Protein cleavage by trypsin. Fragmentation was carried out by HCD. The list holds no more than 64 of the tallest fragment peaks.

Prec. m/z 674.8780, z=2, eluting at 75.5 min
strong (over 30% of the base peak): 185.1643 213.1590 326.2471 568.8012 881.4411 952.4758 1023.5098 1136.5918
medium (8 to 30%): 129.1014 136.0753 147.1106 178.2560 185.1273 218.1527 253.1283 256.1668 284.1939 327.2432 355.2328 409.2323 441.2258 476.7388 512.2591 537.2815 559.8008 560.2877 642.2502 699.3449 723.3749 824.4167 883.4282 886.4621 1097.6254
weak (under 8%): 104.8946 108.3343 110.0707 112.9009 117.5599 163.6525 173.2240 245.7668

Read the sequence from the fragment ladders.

From precursor m/z 674.8780 and charge 2+, the neutral mass comes to 1347.741 Da.

y ions, from the C-terminus, starting at water plus a proton (19.018):
y2 253.1283: +234.1105 = a gap that may be A + Y, or F + S, or H + P (this step gives no order)
y3 409.2323: +156.1040 = R
y4 537.2815: +128.0492 = Q
y5 723.3749: +186.0934 = W
y6 824.4167: +101.0418 = T
y7 881.4411: +57.0244 = G
y8 952.4758: +71.0347 = A
y9 1023.5098: +71.0340 = A
y10 1136.5918: +113.0820 = L/I
Delta mass, final y ion to intact peptide (MH+): 212.16 = a gap that may be L/I + V (this step gives no order)

The b-ion series, read from the N-terminus, with a start of 1.007 (one proton):
b2 213.1590: +212.1517 = a gap that may be L/I + V (this step gives no order)
b3 326.2471: +113.0881 = L/I

From these steps alone: [gap 212.1517]LAAGTWQR[gap 234.1105]. Mass does not tell L from I, so L stands for either.

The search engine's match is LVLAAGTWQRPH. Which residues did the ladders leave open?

LV accounts for the 212.1517 gap (calc. 212.152).
PH accounts for the 234.1105 gap (calc. 234.112).
Total: 1347.741 Da calculated, 1347.741 Da from the precursor.

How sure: 99%
Matched peaks:
- 881.4411: y7
- 213.1590: b2
- 952.4758: y8
- 185.1643: a2
- 1023.5098: y9
- 1136.5918: y10
- 326.2471: b3
- 568.8012: y10++
- 723.3749: y5
- 512.2591: y9++
- 355.2328: VLAA internal
- 824.4167: y6
- 537.2815: y4
- 476.7388: y8++
- 185.1273: LA internal
- 253.1283: y2
- 441.2258: y7++
- 256.1668: LAA internal
- 560.2877: y10-NH3++
- 409.2323: y3
- 559.8008: y10-H2O++
- 110.0707: imm. H